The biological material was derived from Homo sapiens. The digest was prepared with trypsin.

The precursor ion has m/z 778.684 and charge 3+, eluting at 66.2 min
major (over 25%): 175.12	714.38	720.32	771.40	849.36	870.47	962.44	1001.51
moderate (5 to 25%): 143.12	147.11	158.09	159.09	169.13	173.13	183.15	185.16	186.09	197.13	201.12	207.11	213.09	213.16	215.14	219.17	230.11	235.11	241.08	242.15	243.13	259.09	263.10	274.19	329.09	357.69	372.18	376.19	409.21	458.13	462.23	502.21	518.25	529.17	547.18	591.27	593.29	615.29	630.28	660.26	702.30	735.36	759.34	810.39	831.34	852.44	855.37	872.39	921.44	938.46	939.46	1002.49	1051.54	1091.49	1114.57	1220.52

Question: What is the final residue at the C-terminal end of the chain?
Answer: R (arginine).

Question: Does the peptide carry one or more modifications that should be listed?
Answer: Yes, record deamidation on Q11.

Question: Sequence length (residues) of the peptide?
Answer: The peptide has 19 residues.

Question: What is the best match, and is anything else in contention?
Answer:
1. MQQNIQELEEQ[Deamidated]LEEEESAR, 99%

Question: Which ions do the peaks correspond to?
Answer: [(849.36, "y7"), (962.44, "y8"), (720.32, "y6"), (175.12, "y1"), (615.29, "b5"), (872.39, "b7"), (591.27, "y5"), (1220.52, "y10"), (1091.49, "y9"), (462.23, "y4"), (831.34, "y7-H2O"), (372.18, "internal ELE"), (855.37, "b7-NH3"), (158.09, "y1-NH3"), (502.21, "b4"), (702.30, "y6-H2O")]

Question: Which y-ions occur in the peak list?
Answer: y1, y4, y5, y6, y7, y8, y9 and y10.

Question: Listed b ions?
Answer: b4, b5 and b7.

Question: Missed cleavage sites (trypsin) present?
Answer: None.